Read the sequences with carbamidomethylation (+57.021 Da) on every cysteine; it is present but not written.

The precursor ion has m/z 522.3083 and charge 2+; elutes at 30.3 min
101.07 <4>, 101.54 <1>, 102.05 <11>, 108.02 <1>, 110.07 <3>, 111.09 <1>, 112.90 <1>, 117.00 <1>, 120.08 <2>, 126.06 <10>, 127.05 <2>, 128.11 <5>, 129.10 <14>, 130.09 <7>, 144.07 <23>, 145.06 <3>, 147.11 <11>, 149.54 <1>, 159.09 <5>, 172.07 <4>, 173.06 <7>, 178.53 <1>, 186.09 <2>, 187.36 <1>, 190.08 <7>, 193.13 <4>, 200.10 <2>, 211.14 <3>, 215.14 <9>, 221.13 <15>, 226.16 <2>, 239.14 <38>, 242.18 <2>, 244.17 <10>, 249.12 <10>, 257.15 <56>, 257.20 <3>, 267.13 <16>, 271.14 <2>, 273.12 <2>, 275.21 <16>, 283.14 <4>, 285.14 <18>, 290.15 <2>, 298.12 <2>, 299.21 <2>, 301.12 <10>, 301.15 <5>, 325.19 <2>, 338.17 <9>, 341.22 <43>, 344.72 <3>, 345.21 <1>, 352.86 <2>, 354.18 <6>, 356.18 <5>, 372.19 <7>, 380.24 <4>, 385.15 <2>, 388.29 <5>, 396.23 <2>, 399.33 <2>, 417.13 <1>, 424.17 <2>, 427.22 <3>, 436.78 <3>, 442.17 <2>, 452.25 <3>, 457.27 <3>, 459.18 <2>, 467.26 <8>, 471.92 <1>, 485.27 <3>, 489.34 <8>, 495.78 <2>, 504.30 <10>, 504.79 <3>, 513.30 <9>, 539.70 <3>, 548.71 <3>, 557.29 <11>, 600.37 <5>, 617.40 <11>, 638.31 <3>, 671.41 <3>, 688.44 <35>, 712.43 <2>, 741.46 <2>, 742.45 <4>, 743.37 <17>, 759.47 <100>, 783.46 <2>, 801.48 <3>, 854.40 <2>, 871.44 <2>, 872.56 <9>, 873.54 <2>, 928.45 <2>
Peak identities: y1 +K = 147.11, y2 +K = 275.21, y3 +I = 388.29, y4 +T = 489.34, y5 +Q = 617.40, y6 +A = 688.44, y6^2 = 344.72, y7 +A = 759.47, y7^2 = 380.24, y8 +L = 872.56, y8^2 = 436.78, b2 +[Acetyl]-EL = 285.14, b3 +A = 356.18, b4 +A = 427.22, y1-H2O = 129.10, y1-NH3 = 130.09, y2-H2O = 257.20, y5-NH3 = 600.37, y6-NH3 = 671.41, y7-H2O = 741.46, y7-NH3 = 742.45, b2-H2O = 267.13, b3-H2O = 338.17, b6-H2O = 638.31, a1 = 144.07, a2 = 257.15, parent-H2O^2 = 513.30, internal AQ = 200.10, internal TI = 215.14, internal IK = 242.18, internal AAQ = 271.14, internal AQT-H2O = 283.14, internal AQT = 301.15, internal AAQT = 372.19, imm. Q = 101.07, imm. E = 102.05
Match: [Acetyl]-ELAAQTIKK
Match probability: 99%
Modifications: acetylation on the N-terminus; Elemental formula: C46H82N12O15; Backbone bonds with an ion: 8 of 8; Source protein: Inter-alpha-trypsin inhibitor heavy chain H1 (ITIH1, P19827); Observed mass: 1042.602 Da; Residues the ladder does not order: none

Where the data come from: The sample under study is from Homo sapiens. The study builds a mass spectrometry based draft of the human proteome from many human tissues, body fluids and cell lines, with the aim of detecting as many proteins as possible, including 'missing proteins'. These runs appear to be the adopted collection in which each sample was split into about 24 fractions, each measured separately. Enzyme used for proteolysis: trypsin. Acquired with HCD fragmentation.